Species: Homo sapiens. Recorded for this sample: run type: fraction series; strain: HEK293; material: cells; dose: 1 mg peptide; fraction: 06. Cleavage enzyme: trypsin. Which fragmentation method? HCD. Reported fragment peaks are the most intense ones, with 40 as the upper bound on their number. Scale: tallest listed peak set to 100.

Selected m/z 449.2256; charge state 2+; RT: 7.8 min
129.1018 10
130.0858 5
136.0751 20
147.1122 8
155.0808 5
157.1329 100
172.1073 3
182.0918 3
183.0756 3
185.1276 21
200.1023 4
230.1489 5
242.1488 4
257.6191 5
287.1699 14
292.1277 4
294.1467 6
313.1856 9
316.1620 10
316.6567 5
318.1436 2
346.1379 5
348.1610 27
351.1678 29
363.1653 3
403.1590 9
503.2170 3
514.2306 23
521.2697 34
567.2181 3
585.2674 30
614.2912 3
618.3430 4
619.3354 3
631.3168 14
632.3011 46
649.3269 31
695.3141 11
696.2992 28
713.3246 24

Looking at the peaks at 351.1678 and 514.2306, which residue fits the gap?
Here the gap is 163.0628, a match for tyrosine (Y) with its residue mass of 163.0633.

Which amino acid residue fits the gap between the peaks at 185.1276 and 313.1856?
The distance between the peaks is 128.0580, which fits the residue mass of glutamine (Q), 128.0586.

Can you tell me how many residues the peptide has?
Its length is 8 residues.

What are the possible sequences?
AIQAYGM[+15.9949]K
Probability: 99%

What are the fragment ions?
147.11 y1; 294.15 y2; 351.17 y3; 514.23 y4; 257.62 y4 2+; 585.27 y5; 713.32 y6; 185.13 b2; 313.19 b3; 129.10 y1-H2O; 130.09 y1-NH3; 230.15 y2-CH4SO; 287.17 y3-CH4SO; 521.27 y5-CH4SO; 649.33 y6-CH4SO; 696.30 y6-NH3; 157.13 a2; 172.11 internal QA-CO; 200.10 internal QA; 242.15 internal IQ; 292.13 internal AYG; 363.17 internal QAY; 136.08 Y immonium